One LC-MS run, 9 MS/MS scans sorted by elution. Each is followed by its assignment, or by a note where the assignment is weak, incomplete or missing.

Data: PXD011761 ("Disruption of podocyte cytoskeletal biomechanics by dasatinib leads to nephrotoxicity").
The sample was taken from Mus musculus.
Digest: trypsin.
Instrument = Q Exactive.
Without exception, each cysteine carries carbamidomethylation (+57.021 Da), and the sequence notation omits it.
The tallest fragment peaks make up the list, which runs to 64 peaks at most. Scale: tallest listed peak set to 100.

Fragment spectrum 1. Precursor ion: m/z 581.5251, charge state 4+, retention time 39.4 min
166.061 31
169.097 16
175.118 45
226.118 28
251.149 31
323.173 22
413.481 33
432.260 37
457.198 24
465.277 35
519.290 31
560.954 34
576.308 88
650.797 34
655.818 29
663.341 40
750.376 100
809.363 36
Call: IHDLREQM[Oxidation]M[Oxidation]NSSVSSGSGSLR (prob. 90%)
Identified fragments: 750.376 is y8 | 576.308 is y6 | 175.118 is y1 | 663.341 is y7 | 432.260 is y4 | 650.797 is b10++ | 251.149 is b2 | 519.290 is y5 | 323.173 is y7-H2O++

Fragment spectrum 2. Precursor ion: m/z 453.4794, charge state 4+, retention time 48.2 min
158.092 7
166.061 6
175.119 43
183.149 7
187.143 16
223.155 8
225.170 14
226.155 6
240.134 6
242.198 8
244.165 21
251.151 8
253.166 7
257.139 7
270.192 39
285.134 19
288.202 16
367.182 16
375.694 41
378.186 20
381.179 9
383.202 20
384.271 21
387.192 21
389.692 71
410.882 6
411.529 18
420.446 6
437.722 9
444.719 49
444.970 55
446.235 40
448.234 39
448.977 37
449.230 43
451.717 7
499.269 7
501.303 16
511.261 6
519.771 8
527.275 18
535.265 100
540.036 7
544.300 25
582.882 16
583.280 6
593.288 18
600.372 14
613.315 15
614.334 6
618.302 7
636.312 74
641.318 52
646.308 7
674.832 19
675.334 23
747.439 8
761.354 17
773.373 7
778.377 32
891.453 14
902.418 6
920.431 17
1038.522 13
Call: RLPCNHIFHTSCLR (prob. 99%)
Identified fragments: 535.265 is y4 | 636.312 is y5 | 389.692 is b6++ | 641.318 is b5 | 449.230 is parent-H2O++++ iso1 | 175.119 is y1 | 446.235 is b7++ | 270.192 is b2 | 448.234 is y3 | 448.977 is parent-H2O++++ | 778.377 is b6 | 387.192 is y6++ | 378.186 is y6-H2O++ | 285.134 is FH internal | 527.275 is b4 | 920.431 is y7 | 761.354 is b6-NH3 | 288.202 is y2 | 891.453 is b7 | 1038.522 is b8 | 437.722 is b7-NH3++ | 381.179 is b6-NH3++ | 223.155 is HI-CO internal | 251.151 is HI internal | 242.198 is a2 | 519.771 is b8++ | 499.269 is IFHT internal | 257.139 is FH-CO internal | 158.092 is y1-NH3 | 773.373 is y6 | 253.166 is b2-NH3 | 618.302 is y5-H2O | 451.717 is y7-H2O++ | 902.418 is y7-H2O | 511.261 is b8-NH3++

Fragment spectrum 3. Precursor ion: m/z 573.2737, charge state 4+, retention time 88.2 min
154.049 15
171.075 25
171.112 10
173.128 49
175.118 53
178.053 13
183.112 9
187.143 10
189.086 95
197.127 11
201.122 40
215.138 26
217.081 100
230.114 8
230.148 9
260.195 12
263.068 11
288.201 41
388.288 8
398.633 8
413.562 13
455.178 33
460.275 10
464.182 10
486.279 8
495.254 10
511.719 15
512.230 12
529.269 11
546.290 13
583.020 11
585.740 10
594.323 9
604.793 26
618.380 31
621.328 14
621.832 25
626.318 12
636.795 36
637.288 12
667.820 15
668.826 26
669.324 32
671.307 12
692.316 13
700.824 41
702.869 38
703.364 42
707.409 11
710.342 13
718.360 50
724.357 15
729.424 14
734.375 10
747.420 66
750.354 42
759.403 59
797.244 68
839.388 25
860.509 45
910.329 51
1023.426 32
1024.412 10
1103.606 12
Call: QSDCHGEIIM[Oxidation]DQLEETKLK (prob. 90%)
Identified fragments: 797.244 is b7-NH3 | 747.420 is y6 | 910.329 is b8-NH3 | 860.509 is y7 | 455.178 is b8-H2O++ | 1023.426 is b9-NH3 | 618.380 is y5 | 511.719 is b9-H2O++ | 260.195 is y2 | 464.182 is b8++ | 388.288 is y3 | 398.633 is b7-H2O++

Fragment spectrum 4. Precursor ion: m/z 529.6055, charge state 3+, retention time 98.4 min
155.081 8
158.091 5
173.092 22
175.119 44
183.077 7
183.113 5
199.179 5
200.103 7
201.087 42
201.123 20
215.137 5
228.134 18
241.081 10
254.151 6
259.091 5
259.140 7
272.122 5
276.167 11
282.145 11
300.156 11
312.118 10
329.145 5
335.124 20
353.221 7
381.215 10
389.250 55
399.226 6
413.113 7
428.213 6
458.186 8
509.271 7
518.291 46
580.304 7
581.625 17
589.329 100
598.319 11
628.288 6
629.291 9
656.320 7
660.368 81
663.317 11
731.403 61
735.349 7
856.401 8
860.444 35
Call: EAVVQAEEAAAEITR (prob. 99%)
Identified fragments: 589.329 is y5 | 660.368 is y6 | 731.403 is y7 | 389.250 is y3 | 518.291 is y4 | 175.119 is y1 | 201.087 is b2 | 860.444 is y8 | 173.092 is a2 | 228.134 is VQ internal | 276.167 is y2 | 300.156 is b3 | 598.319 is b6 | 282.145 is b3-H2O | 241.081 is EE-H2O internal | 381.215 is b4-H2O | 458.186 is QAEE internal | 856.401 is b8 | 580.304 is b6-H2O | 259.140 is y2-NH3 | 183.077 is b2-H2O | 200.103 is QA internal | 509.271 is b5-H2O | 399.226 is b4 | 428.213 is VQAE internal | 329.145 is QAE internal | 272.122 is EAA internal | 215.137 is IT internal | 259.091 is EE internal | 158.091 is y1-NH3

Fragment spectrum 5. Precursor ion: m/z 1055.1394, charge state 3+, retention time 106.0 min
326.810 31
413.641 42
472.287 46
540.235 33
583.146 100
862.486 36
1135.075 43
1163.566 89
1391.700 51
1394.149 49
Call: YSQDDNDGGSSSSGASSVAGSQGTVFKDSPLR (prob. 60%)
Identified fragments: 1163.566 is y25++ | 1391.700 is y13 | 472.287 is y4 | 1135.075 is y24++ | 862.486 is y7

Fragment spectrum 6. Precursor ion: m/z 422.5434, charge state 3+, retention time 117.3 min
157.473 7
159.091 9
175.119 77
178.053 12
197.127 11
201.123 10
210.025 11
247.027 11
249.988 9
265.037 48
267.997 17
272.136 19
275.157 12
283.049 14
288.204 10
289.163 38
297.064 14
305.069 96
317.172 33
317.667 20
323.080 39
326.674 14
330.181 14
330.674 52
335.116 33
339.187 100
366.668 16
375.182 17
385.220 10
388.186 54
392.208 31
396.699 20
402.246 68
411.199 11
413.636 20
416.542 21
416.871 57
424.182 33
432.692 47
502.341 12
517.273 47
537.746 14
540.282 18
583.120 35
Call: QTYELNDLNR (prob. 90%)
Identified fragments: 175.119 is y1 | 402.246 is y3 | 416.871 is parent-NH3+++ | 517.273 is y4 | 289.163 is y2 | 416.542 is parent-H2O+++ | 272.136 is y2-NH3 | 385.220 is y3-NH3

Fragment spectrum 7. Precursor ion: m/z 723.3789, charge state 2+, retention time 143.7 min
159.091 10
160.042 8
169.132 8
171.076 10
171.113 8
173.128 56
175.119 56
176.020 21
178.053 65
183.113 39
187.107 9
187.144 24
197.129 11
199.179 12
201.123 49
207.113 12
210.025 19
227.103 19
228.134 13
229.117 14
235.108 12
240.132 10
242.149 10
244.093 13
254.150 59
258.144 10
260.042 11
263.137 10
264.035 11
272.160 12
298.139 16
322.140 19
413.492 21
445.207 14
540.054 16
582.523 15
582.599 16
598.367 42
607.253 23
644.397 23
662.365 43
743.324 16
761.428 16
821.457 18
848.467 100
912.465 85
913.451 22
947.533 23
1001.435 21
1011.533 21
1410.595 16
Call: LSAYVSYGGLLM[Oxidation]R (prob. 99%)
Identified fragments: 848.467 is y8-CH4SO | 912.465 is y8 | 254.150 is b3-H2O | 173.128 is a2 | 175.119 is y1 | 201.123 is b2 | 662.365 is y6 | 598.367 is y6-CH4SO | 183.113 is b2-H2O | 947.533 is y9-CH4SO | 322.140 is SAY internal | 761.428 is y7-CH4SO | 228.134 is GGL internal | 272.160 is b3

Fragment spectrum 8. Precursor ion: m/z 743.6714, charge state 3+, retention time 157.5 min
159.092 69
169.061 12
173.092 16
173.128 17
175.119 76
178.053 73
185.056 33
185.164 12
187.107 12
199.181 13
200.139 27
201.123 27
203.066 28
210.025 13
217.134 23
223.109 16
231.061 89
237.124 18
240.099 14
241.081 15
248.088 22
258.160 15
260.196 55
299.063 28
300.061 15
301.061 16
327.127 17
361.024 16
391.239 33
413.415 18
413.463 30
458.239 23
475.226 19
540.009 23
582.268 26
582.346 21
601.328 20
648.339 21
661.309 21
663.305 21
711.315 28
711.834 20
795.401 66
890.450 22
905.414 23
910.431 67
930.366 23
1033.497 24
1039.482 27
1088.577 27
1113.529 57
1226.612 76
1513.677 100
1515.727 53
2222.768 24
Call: DDQGTAKPFTEEDFQEMIK (prob. 90%)
Identified fragments: 1513.677 is y12 | 231.061 is b2 | 910.431 is y7 | 795.401 is y6 | 260.196 is y2 | 391.239 is y3 | 203.066 is a2 | 1039.482 is y8 | 648.339 is y5

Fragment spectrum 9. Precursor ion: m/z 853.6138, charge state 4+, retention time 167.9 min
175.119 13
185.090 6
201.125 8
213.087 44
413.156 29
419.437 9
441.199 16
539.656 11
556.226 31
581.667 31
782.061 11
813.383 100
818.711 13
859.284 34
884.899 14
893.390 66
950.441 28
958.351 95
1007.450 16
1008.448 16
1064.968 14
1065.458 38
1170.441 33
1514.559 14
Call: DDFDHDNVPDIDDICPENFDISETDFRR (prob. 90%)
Identified fragments: 813.383 is y13++ | 958.351 is b8 | 893.390 is y14++ | 213.087 is PD internal | 859.284 is b7 | 1170.441 is b10 | 556.226 is PDIDD internal | 441.199 is PDID internal | 1007.450 is y16++ | 884.899 is y14-NH3++ | 1064.968 is y17++ | 175.119 is y1 | 818.711 is y20+++ | 201.125 is IS internal | 185.090 is PD-CO internal